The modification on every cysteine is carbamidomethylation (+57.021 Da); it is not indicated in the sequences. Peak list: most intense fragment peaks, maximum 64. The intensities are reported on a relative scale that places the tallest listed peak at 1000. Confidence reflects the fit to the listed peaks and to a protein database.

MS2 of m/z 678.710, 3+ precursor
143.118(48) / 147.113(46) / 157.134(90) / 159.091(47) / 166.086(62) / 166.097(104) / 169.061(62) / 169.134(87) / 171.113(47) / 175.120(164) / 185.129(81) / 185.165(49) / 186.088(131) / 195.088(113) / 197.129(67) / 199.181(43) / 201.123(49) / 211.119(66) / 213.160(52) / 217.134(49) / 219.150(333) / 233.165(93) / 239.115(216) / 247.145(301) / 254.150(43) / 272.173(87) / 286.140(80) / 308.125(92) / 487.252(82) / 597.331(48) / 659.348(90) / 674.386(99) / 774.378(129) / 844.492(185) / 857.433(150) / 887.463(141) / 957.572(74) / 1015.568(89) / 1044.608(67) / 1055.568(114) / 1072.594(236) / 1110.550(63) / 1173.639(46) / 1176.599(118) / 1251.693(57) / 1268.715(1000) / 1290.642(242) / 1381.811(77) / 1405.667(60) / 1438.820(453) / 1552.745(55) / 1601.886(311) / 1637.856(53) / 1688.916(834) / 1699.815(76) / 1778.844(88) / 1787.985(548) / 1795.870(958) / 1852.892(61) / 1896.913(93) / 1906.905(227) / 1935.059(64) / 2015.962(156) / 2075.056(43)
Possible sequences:
- VFVSYGLPVGPYEVVRPR (near certain)
Chemical formula: C97H148N24O24
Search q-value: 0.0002
Protein: D-alanine--D-alanine ligase (ddl, A0ABY3YZ19)
Neutral mass: 2033.108 Da
Peaks accounted for: GL-CO internal 143.118, PV-CO internal 169.134, GL internal 171.113, y1 175.120, PV internal 197.129, a2 219.150, b2 247.145, PVG internal 254.150, y2 272.173, SYG internal 308.125, y8 1015.568, y9-NH3 1055.568, y9 1072.594, y11-NH3 1251.693, y11 1268.715, y12 1381.811, y13 1438.820, y14 1601.886, y15 1688.916, y16 1787.985, y17 1935.059

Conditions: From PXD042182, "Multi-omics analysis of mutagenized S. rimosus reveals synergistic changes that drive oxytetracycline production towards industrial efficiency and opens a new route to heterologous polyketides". The sample is from Streptomyces rimosus subsp. rimosus. Sample conditions: material: cells. Enzyme: trypsin. Measurements were performed with Q Exactive HF as the instrument. Where isotope peaks gave a fragment's charge, it was converted to its singly charged m/z.